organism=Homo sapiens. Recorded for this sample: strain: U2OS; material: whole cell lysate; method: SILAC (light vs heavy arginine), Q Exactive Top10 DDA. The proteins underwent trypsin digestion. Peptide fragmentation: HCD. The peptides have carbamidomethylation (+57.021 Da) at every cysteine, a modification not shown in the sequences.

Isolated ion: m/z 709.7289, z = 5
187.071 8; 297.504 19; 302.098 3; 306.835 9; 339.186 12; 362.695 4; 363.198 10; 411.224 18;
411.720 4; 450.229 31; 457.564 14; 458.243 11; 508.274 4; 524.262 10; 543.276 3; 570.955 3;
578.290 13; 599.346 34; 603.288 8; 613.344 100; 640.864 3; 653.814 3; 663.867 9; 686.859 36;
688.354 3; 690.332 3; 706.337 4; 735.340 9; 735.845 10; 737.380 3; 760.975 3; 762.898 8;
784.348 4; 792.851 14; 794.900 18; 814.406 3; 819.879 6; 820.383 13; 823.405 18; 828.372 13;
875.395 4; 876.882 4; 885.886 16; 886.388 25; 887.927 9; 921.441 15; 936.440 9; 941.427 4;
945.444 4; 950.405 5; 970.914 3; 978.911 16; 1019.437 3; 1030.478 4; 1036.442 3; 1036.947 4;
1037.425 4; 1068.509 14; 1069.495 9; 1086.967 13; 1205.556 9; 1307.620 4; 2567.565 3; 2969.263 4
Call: NERPARPPPPIM[Oxidation]TDGEDADYTHFTNQQSSTR
Confidence: confident, 99%
Not ruled out: none close
Elemental formula: C148H226N46O54S; Calculated monoisotopic mass: 3543.6073 Da; Precursor error: +0.2 ppm; Matched intensity: 77%; Backbone bonds with an ion: 22 of 30; Source protein: Coiled-coil domain-containing protein 50 (CCDC50, Q8IVM0); Species: Homo sapiens; Precursor neutral mass: 3543.608 Da; Residues the ladder does not order: N1-R6, P10-I11, S29-R31
Identified fragments: y3 (363.198), y4 (450.229), y5 (578.290), y6 (706.337), y7 (820.383), y8 (921.441), y9 (1068.509), y10 (1205.556), y10^2+ (603.288), y11^2+ (653.814), y12^2+ (735.340), y13^2+ (792.851), y14^2+ (828.372), y15^2+ (885.886), y16^2+ (950.405), y17^2+ (978.911), y18^2+ (1036.442), y19^2+ (1086.967), b6^2+ (362.695), b7^2+ (411.224), b8^3+ (306.835), b9^2+ (508.274), b9^3+ (339.186), b11^2+ (613.344), b12^2+ (686.859), b12^3+ (458.243), b13^2+ (737.380), b14^2+ (794.900), b15^2+ (823.405), b16^2+ (887.927), b17^2+ (945.444), b23^3+ (875.395), y13-17^2+ (784.348), y15-18^2+ (876.882), b15-18^2+ (814.406), b17-18^2+ (936.440), int. GE (187.071), int. DGE (302.098), y12^2+ isotope (735.845), y15^2+ isotope (886.388), y18^2+ isotope (1036.947)